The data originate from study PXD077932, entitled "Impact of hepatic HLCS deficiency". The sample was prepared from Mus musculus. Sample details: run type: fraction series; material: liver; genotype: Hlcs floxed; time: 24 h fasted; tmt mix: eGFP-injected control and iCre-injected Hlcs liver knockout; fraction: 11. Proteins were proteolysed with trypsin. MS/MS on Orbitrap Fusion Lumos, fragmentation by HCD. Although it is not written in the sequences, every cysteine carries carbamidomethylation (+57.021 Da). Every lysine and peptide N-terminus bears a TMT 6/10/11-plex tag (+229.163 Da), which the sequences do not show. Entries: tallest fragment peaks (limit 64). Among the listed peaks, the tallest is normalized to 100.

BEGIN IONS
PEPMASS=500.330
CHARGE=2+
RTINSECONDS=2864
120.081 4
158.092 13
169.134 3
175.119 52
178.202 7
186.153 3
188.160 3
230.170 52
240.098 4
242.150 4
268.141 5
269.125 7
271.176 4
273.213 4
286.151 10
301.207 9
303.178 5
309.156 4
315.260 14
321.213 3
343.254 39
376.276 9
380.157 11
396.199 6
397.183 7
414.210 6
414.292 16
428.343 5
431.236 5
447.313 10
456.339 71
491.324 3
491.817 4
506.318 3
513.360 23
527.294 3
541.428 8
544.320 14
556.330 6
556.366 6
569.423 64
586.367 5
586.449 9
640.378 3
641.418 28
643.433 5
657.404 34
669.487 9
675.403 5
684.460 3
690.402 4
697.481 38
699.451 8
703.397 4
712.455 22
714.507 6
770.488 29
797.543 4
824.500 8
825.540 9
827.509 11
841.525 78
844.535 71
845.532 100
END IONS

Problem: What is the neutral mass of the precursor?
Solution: The calculation (m/z − 1.00728) × 2 returns 998.645 Da.

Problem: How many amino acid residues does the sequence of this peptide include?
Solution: 7 residues in total.

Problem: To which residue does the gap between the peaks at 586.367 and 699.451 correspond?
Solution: The separation is 113.084, consistent with leucine or isoleucine (L/I) at residue mass 113.084.

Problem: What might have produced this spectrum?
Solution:
- ALVQALR (fairly high)

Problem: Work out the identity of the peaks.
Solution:
| m/z | ion |
|---|---|
| 158.09 | y1-NH3 |
| 175.12 | y1 |
| 230.17 | intact tag |
| 271.18 | y2-NH3 |
| 273.21 | a1 |
| 301.21 | b1 |
| 414.29 | b2 |
| 491.32 | parent-H2O++ |
| 491.82 | parent-NH3++ |
| 513.36 | b3 |
| 586.37 | y5 |
| 641.42 | b4 |
| 684.46 | a5 |
| 699.45 | y6 |
| 712.46 | b5 |
| 797.54 | a6 |
| 825.54 | b6 |

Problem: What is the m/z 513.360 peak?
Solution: The ion b3 gives the peak at m/z 513.360; it corresponds to the first 3 residues (ALV), charge 1+.